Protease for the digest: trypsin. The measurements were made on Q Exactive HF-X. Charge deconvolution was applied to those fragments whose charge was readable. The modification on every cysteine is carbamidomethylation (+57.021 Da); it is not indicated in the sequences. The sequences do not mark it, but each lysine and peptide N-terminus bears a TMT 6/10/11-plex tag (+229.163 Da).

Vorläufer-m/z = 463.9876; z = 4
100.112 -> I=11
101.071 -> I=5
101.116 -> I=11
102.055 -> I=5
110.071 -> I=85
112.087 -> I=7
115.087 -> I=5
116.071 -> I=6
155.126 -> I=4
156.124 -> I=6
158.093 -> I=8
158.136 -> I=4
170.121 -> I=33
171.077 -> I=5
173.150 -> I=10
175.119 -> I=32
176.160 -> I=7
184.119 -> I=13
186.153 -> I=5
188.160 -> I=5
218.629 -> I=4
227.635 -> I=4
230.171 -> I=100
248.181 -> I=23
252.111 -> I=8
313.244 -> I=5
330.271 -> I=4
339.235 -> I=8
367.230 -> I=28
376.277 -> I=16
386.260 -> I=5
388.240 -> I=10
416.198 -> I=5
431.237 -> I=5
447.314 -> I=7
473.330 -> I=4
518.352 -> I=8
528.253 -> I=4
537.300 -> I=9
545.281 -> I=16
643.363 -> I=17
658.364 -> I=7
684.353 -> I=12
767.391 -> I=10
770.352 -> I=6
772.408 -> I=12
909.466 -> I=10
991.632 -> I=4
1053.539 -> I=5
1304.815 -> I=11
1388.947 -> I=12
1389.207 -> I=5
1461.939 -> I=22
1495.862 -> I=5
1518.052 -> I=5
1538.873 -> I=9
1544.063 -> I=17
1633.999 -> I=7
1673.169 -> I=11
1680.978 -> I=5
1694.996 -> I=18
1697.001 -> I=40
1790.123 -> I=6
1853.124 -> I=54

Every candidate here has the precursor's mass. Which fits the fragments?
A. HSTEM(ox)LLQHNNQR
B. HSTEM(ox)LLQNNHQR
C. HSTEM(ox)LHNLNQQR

(C)
Matches (b and y ions) = 7 for A, 7 for B and 11 for C.

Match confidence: 0.99
Assignments: tag ion at 230.171, imm(H) at 110.071, y1 at 175.119, b1 at 367.230, y4 at 545.281, b1++ at 184.119, b4 at 684.353, y6 at 772.408, y7 at 909.466, b5-CH4SO at 767.391, b3-H2O at 537.300, a1 at 339.235, y1-NH3 at 158.093, y5 at 658.364, imm(R-NH3) at 112.087, y3 at 431.237, imm(E) at 102.055, imm(Q) at 101.071, b5++ at 416.198, b2++ at 227.635, y4-NH3 at 528.253, b2-H2O++ at 218.629